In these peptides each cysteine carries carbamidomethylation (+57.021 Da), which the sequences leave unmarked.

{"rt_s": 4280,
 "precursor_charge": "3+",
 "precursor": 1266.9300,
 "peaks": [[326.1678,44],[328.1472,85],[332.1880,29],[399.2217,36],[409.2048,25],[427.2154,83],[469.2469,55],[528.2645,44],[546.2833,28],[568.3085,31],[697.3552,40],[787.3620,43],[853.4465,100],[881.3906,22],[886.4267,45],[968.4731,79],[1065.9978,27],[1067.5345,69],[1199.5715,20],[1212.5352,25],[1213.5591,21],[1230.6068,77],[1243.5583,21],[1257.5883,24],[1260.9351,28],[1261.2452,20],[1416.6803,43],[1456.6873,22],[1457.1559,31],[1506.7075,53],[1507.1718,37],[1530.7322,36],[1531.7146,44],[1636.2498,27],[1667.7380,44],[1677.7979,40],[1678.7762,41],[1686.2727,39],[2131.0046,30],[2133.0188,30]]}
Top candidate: TPEVTCVVVDVSHEDPEVQFNWYVDGVEVHNAK isolated at M+1 (confidence 0.90)
Chemical formula: C168H249N43O56S
Bonds covered: 18 of 32
Species: Homo sapiens
Marked peaks: 853.45 (y8) | 328.15 (b3) | 427.22 (b4) | 968.47 (y9) | 1230.61 (y11) | 1067.53 (y10) | 469.25 (y4) | 886.43 (b8) | 1667.74 (b15) | 528.26 (b5) | 326.17 (int. PEV) | 1416.68 (y12) | 787.36 (b7) | 1677.80 (y14) | 697.36 (y6) | 1686.27 (y29²⁺) | 1530.73 (y13) | 399.22 (a4) | 568.31 (y5) | 2131.00 (y18) | 332.19 (y3) | 1260.94 (parent-NH3³⁺) | 1066.00 (y18²⁺) | 409.20 (b4-H2O) | 1456.69 (y25²⁺) | 1213.56 (y11-NH3) | 1199.57 (b11)

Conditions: The material is from Homo sapiens. Sample conditions: material: serum antibodies; extract: desmoglein affinity column unbound fraction; method: LC-MS/MS, Q Exactive Plus. Protease used: trypsin. Method used for fragmentation: HCD.